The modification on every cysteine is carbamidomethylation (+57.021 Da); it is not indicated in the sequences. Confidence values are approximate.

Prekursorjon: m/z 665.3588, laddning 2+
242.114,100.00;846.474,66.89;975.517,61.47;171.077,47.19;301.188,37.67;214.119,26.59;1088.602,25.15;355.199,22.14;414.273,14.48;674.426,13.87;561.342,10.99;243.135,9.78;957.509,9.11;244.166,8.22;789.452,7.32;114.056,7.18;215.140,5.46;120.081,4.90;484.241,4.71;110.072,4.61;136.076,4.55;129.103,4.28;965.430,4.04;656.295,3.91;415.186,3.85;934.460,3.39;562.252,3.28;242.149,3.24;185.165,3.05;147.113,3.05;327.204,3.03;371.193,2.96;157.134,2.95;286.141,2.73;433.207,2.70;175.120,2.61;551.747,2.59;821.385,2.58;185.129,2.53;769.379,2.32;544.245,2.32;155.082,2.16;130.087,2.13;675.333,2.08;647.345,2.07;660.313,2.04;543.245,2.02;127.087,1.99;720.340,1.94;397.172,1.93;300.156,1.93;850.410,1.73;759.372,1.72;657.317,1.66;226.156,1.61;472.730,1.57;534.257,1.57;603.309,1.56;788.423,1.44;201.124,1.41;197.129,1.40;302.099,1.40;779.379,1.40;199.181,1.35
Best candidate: [+42.0106]-AGALEGDIFIGPK
Estimated confidence: 50%
Runners-up: [+42.0106]-AGALEGDLFIGPK [50%]
Measured neutral mass: 1328.703 Da
Interpreted peaks (top candidate):
| m/z | ion |
|---|---|
| 147.11 | y1 |
| 244.17 | y2 |
| 301.19 | y3 |
| 414.27 | y4 |
| 561.34 | y5 |
| 674.43 | y6 |
| 789.45 | y7 |
| 846.47 | y8 |
| 975.52 | y9 |
| 1088.60 | y10 |
| 114.06 | b1 |
| 171.08 | b2 |
| 242.11 | b3 |
| 355.20 | b4 |
| 484.24 | b5 |
| 656.30 | b7 |
| 769.38 | b8 |
| 129.10 | y1-18 |
| 130.09 | y1-17 |
| 226.16 | y2-18 |
| 957.51 | y9-18 |
| 214.12 | a3 |
| 327.20 | a4 |
| 127.09 | internal GP-28 |
| 155.08 | internal GP |
| 157.13 | internal AL-28 |
| 185.13 | internal AL |
| 215.14 | internal LE-28 |
| 242.15 | internal GAL |
| 243.14 | internal LE |
| 286.14 | internal GDI |
| 300.16 | internal LEG |
| 302.10 | internal EGD |
| 371.19 | internal GALE |
| 415.19 | internal LEGD |
| 433.21 | internal GDIF |
| 120.08 | imm F |

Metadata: The sample was taken from Homo sapiens. Peptides were fragmented with HCD.